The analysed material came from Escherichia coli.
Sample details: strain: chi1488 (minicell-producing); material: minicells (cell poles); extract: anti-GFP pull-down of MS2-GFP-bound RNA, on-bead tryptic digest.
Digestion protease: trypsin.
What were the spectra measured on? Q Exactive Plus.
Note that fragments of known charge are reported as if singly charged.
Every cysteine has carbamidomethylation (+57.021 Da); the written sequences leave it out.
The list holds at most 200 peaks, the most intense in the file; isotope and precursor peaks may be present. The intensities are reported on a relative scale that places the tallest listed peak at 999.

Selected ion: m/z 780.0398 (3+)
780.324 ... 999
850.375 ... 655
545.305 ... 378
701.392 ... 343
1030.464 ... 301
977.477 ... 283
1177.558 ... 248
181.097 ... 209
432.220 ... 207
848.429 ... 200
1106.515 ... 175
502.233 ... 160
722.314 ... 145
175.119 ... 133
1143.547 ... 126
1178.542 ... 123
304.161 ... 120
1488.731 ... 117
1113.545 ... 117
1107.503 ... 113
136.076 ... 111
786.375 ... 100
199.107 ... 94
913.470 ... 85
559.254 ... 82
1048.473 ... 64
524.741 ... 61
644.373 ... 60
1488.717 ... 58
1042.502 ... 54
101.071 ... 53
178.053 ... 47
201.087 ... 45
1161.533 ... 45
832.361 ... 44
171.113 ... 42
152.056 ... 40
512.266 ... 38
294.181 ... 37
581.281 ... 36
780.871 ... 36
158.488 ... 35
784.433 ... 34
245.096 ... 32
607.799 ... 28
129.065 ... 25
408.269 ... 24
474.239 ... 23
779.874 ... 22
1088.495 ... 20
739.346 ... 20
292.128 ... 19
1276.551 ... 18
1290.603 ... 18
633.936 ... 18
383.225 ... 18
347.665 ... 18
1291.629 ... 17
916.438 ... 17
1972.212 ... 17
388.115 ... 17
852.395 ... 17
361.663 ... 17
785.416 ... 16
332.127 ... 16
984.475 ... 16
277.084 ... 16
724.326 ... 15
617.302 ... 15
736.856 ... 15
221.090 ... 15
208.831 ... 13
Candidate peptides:
- M[Oxidation]PSAVGYQPTLAEEM[Oxidation]GVLQER (confidence 98%)
Modifications: oxidation on M1 and oxidation on M15
Chemical formula: C99H160N26O35S2
Intensity explained: 68%
Backbone bonds with an ion: 17 of 20
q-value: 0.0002
Source protein: ATP synthase subunit beta (atpD, P0ABB6)
Protein positions: 262-282
Protein's organism: Escherichia coli
Neutral mass: 2337.098 Da
Interpreted peaks:
Q immonium: 101.071
Y immonium: 136.076
AV internal: 171.113
y1: 175.119
b2-CH4SO: 181.097
PT internal: 199.107
AE internal: 201.087
GY internal: 221.090
b2: 245.096
EM[Oxidation] internal: 277.084
YQ internal: 292.128
y2: 304.161
b3: 332.127
y3: 432.220
a5: 474.239
b5: 502.233
y4: 545.305
b6: 559.254
y5: 644.373
y6: 701.392
b7: 722.314
y7-CH4SO: 784.433
b8-CH4SO: 786.375
b8-H2O: 832.361
y7: 848.429
b8: 850.375
y8-CH4SO: 913.470
y8: 977.477
b10-CH4SO: 984.475
b10-H2O: 1030.464
b10: 1048.473
y9-H2O: 1088.495
y9: 1106.515
b11-H2O: 1143.547
y10: 1177.558
y13: 1488.731